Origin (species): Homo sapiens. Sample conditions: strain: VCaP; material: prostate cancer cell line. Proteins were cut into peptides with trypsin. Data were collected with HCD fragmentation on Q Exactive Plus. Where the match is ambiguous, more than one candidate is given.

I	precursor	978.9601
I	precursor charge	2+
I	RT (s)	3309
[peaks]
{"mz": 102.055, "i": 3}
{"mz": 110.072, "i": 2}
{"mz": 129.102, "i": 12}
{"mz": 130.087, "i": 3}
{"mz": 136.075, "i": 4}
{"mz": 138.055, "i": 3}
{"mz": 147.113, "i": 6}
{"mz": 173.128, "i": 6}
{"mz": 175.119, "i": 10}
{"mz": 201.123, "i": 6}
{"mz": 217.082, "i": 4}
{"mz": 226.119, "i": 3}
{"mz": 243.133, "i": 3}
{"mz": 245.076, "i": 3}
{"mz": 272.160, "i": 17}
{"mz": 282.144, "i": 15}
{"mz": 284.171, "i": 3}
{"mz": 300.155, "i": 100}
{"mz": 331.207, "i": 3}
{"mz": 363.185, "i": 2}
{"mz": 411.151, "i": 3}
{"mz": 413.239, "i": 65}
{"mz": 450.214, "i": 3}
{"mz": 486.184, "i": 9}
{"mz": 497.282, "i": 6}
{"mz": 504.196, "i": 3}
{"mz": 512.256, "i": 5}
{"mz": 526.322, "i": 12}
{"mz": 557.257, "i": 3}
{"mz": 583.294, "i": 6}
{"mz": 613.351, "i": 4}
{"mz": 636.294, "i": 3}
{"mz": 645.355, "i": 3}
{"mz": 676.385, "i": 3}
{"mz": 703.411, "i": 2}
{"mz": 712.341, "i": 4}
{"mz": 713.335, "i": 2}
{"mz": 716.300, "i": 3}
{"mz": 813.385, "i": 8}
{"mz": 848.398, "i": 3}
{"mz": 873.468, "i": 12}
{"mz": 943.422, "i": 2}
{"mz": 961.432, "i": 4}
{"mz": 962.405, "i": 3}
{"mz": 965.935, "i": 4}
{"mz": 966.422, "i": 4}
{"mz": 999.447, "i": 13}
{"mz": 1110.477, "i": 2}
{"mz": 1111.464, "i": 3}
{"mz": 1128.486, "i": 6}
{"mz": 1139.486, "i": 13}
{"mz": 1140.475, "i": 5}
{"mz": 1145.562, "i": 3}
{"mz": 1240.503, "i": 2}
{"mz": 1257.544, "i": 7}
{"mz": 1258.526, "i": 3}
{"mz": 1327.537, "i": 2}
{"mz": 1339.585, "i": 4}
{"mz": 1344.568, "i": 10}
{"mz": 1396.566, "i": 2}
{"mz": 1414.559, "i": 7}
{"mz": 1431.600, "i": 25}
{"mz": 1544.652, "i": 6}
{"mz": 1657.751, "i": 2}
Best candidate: (fo)-GTILISSEEGETEANNHK
P(correct): 90%
Alternatives: nothing close
Formula: C80H129N23O34
Theoretical neutral mass: 1955.9072 Da
Precursor error: -0.8 ppm
Share of listed intensity explained: 73%
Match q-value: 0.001
Order not shown by the fragments: G1-I3, G10-E11
Matched peaks: {"147.113": "y1", "284.171": "y2", "512.256": "y4", "583.294": "y5", "712.341": "y6", "813.385": "y7", "999.447": "y9", "1128.486": "y10", "1257.544": "y11", "1344.568": "y12", "1431.600": "y13", "716.300": "y13²⁺", "1657.751": "y15", "300.155": "b3", "413.239": "b4", "526.322": "b5", "613.351": "b6", "129.102": "y1-H2O", "130.087": "y1-NH3", "1110.477": "y10-H2O", "1111.464": "y10-NH3", "1240.503": "y11-NH3", "1327.537": "y12-NH3", "1414.559": "y13-NH3", "282.144": "b3-H2O", "272.160": "a3", "173.128": "int IS-CO", "201.123": "int IS", "217.082": "int SE", "102.055": "immonium E", "110.072": "immonium H"}